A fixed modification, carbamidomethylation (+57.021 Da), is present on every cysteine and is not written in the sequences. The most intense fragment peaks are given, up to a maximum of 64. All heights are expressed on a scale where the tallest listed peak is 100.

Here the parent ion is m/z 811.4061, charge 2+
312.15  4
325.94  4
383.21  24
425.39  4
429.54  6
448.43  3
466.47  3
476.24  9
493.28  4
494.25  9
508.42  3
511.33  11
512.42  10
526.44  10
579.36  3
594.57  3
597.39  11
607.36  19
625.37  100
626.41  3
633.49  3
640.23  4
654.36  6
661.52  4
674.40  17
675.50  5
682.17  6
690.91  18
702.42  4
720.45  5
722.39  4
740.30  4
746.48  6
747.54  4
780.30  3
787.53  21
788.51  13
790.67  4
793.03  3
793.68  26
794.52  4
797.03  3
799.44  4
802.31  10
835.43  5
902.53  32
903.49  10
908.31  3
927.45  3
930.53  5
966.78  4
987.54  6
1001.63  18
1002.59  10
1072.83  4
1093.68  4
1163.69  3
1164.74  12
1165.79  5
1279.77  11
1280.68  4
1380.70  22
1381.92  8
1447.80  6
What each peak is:
* 312.15 = y_2
* 383.21 = y_3
* 493.28 = y_4-H2O
* 494.25 = y_4-NH3
* 511.33 = y_4
* 674.40 = y_5
* 675.50 = y_5 isotope
* 690.91 = y_11(2+)
* 702.42 = b_6-H2O
* 720.45 = b_6
* 787.53 = y_6
* 788.51 = y_6 isotope
* 802.31 = p-H2O(2+)
* 835.43 = b_7
* 902.53 = y_7
* 903.49 = y_7 isotope
* 930.53 = b_8-H2O
* 1001.63 = y_8
* 1002.59 = y_8 isotope
* 1093.68 = b_9-H2O
* 1164.74 = y_9
* 1165.79 = y_9 isotope
* 1279.77 = y_10
* 1280.68 = y_10 isotope
* 1380.70 = y_11
* 1447.80 = b_12
Sequence: LQTDYVDLYQAHR - 99%
Modifications: none | Chemical formula: C72H108N20O23 | Theoretical neutral mass: 1620.7896 Da | Error: +4.9 ppm | Bond coverage: 11 of 12 | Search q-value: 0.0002 | Protein's organism: Myxococcus xanthus | Neutral mass: 1620.798 Da

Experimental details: Origin (species): Myxococcus xanthus DK 1622. Proteolysis was carried out with trypsin. Spectra were recorded on LTQ Orbitrap Velos using CID fragmentation. Fragment m/z values are accurate only to about 0.5.